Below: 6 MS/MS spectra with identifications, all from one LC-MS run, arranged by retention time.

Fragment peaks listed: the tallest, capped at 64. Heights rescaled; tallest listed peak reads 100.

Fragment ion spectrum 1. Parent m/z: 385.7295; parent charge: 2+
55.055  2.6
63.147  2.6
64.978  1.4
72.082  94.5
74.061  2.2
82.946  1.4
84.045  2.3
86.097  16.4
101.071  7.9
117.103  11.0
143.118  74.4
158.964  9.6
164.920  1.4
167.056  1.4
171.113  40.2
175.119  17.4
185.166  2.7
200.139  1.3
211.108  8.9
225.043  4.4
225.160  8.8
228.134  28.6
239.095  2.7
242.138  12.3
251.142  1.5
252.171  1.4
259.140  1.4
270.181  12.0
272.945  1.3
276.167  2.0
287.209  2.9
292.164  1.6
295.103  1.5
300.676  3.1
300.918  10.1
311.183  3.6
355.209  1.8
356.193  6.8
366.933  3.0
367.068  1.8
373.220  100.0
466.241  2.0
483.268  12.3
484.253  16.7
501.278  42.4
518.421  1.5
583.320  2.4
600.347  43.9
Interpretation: GLVQPTR 0.99
Formula: C33H59N11O10
Monoisotopic mass: 769.4446 Da
Intensity explained: 86%
What each peak is: 72.082 = Imm-V; 74.061 = Imm-T; 84.045 = Imm-Q-NH3; 86.097 = Imm-L/I; 101.071 = Imm-Q; 143.118 = a(2); 171.113 = b(2); 175.119 = y(1); 200.139 = internal VQ-CO; 228.134 = internal VQ; 242.138 = y(4)-H2O++; 251.142 = y(4)++; 252.171 = b(3)-H2O; 259.140 = y(2)-NH3; 270.181 = b(3); 276.167 = y(2); 292.164 = y(5)-NH3++; 300.676 = y(5)++; 355.209 = y(3)-H2O; 356.193 = y(3)-NH3; 373.220 = y(3); 483.268 = y(4)-H2O; 484.253 = y(4)-NH3; 501.278 = y(4); 583.320 = y(5)-NH3; 600.347 = y(5)

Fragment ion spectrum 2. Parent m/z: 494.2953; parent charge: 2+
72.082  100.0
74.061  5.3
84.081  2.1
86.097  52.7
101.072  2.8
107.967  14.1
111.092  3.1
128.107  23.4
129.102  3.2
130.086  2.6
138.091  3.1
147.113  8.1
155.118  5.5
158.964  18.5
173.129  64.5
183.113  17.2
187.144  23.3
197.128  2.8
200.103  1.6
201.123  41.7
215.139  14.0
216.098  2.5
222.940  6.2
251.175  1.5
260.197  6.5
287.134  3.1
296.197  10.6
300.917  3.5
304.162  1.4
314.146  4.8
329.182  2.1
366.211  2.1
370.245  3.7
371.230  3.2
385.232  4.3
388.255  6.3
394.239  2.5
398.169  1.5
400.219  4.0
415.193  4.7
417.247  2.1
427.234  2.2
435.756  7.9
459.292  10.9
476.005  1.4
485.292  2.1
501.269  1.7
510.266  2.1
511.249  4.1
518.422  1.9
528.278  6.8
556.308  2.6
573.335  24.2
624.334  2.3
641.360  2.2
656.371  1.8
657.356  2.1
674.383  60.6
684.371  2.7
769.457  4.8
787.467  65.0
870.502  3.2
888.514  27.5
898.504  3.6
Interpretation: VTLTK[+114.0429]SPK 0.90
Formula: C43H78N12O14
Monoisotopic mass: 986.5760 Da
Intensity explained: 77%
What each peak is: 72.082 = Imm-V; 74.061 = Imm-T; 84.081 = Imm-K-NH3; 86.097 = Imm-L/I; 129.102 = y(1)-H2O; 130.086 = y(1)-NH3; 147.113 = y(1); 173.129 = a(2); 183.113 = b(2)-H2O; 187.144 = internal TL-CO; 197.128 = internal TL-H2O; 201.123 = b(2); 215.139 = internal TL; 296.197 = b(3)-H2O; 329.182 = y(5)-NH3++; 385.232 = y(6)-H2O++; 394.239 = y(6)++; 435.756 = y(7)-H2O++; 485.292 = prec-H2O++; 528.278 = internal TK[+114.0429]SP; 556.308 = y(4)-NH3; 573.335 = y(4); 656.371 = y(5)-H2O; 657.356 = y(5)-NH3; 674.383 = y(5); 769.457 = y(6)-H2O; 787.467 = y(6); 870.502 = y(7)-H2O; 888.514 = y(7)

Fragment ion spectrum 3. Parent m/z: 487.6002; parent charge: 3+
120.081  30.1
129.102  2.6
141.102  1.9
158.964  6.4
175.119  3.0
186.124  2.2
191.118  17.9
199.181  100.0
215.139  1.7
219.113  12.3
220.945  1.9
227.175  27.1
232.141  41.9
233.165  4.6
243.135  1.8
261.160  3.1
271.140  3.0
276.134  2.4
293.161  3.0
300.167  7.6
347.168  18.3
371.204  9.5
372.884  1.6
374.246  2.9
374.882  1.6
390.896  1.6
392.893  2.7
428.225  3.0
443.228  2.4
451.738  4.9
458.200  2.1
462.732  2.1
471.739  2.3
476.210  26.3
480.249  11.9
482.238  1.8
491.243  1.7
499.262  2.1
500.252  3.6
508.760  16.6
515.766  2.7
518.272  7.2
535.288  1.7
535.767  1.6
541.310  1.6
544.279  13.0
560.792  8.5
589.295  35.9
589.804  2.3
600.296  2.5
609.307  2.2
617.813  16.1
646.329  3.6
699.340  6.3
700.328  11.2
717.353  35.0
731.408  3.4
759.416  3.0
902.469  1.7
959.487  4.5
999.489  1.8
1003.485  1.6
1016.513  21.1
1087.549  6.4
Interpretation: LIFAGK[+114.0429]QLEDGR 0.99
Formula: C64H105N19O20
Monoisotopic mass: 1459.7783 Da
Intensity explained: 87%
What each peak is: 120.081 = Imm-F; 175.119 = y(1); 191.118 = internal FA-CO; 199.181 = a(2); 215.139 = internal LE-CO; 219.113 = internal FA; 227.175 = b(2); 232.141 = y(2); 233.165 = internal IF-CO; 243.135 = internal LE; 261.160 = internal IF; 276.134 = internal FAG; 300.167 = internal GK[+114.0429]; 347.168 = y(3); 371.204 = internal K[+114.0429]Q; 374.246 = b(3); 428.225 = internal GK[+114.0429]Q; 458.200 = y(4)-H2O; 471.739 = y(7)-NH3++; 476.210 = y(4); 480.249 = y(7)++; 499.262 = internal AGK[+114.0429]Q; 500.252 = y(8)-NH3++; 508.760 = y(8)++; 518.272 = internal FAGK[+114.0429]; 535.767 = y(9)-NH3++; 541.310 = internal GK[+114.0429]QL; 544.279 = y(9)++; 589.295 = y(5); 617.813 = y(10)++; 699.340 = y(6)-H2O; 700.328 = y(6)-NH3; 717.353 = y(6); 959.487 = y(7); 999.489 = y(8)-NH3; 1016.513 = y(8); 1087.549 = y(9)

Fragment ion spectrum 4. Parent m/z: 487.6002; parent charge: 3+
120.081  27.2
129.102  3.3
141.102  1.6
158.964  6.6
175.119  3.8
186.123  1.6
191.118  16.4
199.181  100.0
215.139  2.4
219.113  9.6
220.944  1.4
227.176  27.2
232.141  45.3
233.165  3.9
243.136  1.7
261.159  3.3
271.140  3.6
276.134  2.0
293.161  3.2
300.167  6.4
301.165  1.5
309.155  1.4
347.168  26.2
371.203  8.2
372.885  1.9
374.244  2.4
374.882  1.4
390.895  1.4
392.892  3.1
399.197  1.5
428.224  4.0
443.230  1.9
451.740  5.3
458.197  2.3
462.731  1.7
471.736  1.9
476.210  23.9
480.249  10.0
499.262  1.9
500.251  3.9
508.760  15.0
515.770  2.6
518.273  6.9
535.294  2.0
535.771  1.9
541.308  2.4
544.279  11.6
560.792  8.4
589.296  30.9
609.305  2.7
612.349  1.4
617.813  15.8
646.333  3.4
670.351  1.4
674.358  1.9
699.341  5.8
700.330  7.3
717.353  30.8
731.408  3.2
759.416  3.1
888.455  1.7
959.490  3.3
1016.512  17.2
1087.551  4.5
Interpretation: LIFAGK[+114.0429]QLEDGR 0.99
Formula: C64H105N19O20
Monoisotopic mass: 1459.7783 Da
Intensity explained: 87%
What each peak is: 120.081 = Imm-F; 175.119 = y(1); 191.118 = internal FA-CO; 199.181 = a(2); 215.139 = internal LE-CO; 219.113 = internal FA; 227.176 = b(2); 232.141 = y(2); 233.165 = internal IF-CO; 243.136 = internal LE; 261.159 = internal IF; 276.134 = internal FAG; 300.167 = internal GK[+114.0429]; 347.168 = y(3); 371.203 = internal K[+114.0429]Q; 374.244 = b(3); 428.224 = internal GK[+114.0429]Q; 458.197 = y(4)-H2O; 471.736 = y(7)-NH3++; 476.210 = y(4); 480.249 = y(7)++; 499.262 = internal AGK[+114.0429]Q; 500.251 = y(8)-NH3++; 508.760 = y(8)++; 518.273 = internal FAGK[+114.0429]; 541.308 = internal GK[+114.0429]QL; 544.279 = y(9)++; 589.296 = y(5); 609.305 = y(10)-NH3++; 617.813 = y(10)++; 674.358 = y(11)++; 699.341 = y(6)-H2O; 700.330 = y(6)-NH3; 717.353 = y(6); 959.490 = y(7); 1016.512 = y(8); 1087.551 = y(9)

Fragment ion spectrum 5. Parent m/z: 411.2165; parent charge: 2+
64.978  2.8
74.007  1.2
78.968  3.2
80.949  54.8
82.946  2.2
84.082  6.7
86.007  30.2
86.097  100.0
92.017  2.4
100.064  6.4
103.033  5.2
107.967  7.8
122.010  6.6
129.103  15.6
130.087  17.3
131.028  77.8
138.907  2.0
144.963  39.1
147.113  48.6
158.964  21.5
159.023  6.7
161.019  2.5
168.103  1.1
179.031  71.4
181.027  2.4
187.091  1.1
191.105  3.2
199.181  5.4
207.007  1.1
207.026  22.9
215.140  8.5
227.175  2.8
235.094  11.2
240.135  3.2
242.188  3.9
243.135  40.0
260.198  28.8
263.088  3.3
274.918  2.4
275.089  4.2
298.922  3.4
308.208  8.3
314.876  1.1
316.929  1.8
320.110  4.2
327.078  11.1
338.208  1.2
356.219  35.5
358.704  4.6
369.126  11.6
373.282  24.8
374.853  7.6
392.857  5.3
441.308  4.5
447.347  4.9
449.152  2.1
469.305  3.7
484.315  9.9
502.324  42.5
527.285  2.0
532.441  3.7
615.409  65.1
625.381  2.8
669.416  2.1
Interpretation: GC[+45.9877]LELIK 0.90
What each peak is: 84.082 = Imm-K-NH3; 86.097 = Imm-L/I; 129.103 = y(1)-H2O; 130.087 = y(1)-NH3; 147.113 = y(1); 179.031 = a(2); 199.181 = internal LI-CO; 207.026 = b(2); 215.140 = internal LE-CO; 227.175 = internal LI; 235.094 = internal C[+45.9877]L-CO; 242.188 = y(2)-H2O; 243.135 = internal LE; 260.198 = y(2); 263.088 = internal C[+45.9877]L; 308.208 = y(5)++; 320.110 = b(3); 338.208 = internal LEL-H2O; 356.219 = internal LEL; 373.282 = y(3); 449.152 = b(4); 469.305 = internal LELI; 484.315 = y(4)-H2O; 502.324 = y(4); 615.409 = y(5)

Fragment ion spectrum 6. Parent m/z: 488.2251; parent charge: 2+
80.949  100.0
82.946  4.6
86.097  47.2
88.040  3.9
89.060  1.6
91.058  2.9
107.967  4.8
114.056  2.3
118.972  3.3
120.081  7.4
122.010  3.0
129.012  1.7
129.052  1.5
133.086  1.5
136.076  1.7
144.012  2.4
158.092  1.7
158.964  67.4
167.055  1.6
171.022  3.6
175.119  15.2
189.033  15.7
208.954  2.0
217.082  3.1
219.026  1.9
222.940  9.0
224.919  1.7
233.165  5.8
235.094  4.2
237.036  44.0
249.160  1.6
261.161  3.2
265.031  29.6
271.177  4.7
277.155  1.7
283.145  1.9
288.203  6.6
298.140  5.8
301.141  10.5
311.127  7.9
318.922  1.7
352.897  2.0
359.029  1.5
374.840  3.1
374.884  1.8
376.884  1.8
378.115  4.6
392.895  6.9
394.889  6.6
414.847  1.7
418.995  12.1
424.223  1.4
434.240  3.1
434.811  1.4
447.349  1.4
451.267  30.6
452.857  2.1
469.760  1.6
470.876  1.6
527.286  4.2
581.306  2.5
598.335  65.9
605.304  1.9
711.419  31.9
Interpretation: DC[+45.9877]LFYLR 0.90
What each peak is: 86.097 = Imm-L/I; 88.040 = a(1); 120.081 = Imm-F; 136.076 = Imm-Y; 158.092 = y(1)-NH3; 175.119 = y(1); 233.165 = internal LF-CO; 237.036 = a(2); 249.160 = internal YL-CO; 261.161 = internal LF; 265.031 = b(2); 271.177 = y(2)-NH3; 277.155 = internal YL; 288.203 = y(2); 378.115 = b(3); 424.223 = internal LFY; 434.240 = y(3)-NH3; 451.267 = y(3); 581.306 = y(4)-NH3; 598.335 = y(4); 711.419 = y(5)

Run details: Source organism: Homo sapiens. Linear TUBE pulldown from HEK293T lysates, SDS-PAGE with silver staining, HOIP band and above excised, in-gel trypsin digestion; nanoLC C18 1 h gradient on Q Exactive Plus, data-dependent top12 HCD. The sample: strain: HEK293T; material: cells; extract: GST-linear TUBE pulldown, in-gel tryptic digest. Enzyme: trypsin. Frag. method: HCD.